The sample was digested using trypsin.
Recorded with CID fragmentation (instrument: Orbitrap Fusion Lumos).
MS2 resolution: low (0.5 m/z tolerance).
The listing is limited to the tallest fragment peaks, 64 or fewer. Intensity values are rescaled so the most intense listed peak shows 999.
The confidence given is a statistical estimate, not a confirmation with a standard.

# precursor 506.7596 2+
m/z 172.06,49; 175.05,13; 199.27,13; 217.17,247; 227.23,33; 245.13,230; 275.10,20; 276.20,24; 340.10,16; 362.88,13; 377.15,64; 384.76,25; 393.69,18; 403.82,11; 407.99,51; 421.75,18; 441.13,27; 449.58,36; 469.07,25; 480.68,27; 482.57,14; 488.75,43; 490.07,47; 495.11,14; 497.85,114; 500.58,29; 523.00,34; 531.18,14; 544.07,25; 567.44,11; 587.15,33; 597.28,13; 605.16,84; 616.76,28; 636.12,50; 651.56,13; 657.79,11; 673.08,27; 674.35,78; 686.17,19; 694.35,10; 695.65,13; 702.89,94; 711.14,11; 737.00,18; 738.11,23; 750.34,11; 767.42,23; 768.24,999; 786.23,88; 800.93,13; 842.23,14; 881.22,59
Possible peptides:
- MIYDITTR [firm, 99%]
Precursor mass error: -1.3 ppm; Share of listed intensity explained: 69%; Bonds covered: 6 of 7; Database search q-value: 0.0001; Observed mass: 1011.505 Da
Peak identities: 276.20 is y2 +TR, 377.15 is y3 +T, 490.07 is y4 +I, 605.16 is y5 +D, 768.24 is y6 +Y, 384.76 is y6(2+), 881.22 is y7 +I, 441.13 is y7(2+), 245.13 is b2 +MI, 407.99 is b3 +Y, 523.00 is b4 +D, 636.12 is b5 +I, 587.15 is y5-18, 217.17 is a2, 497.85 is precursor-18(2+)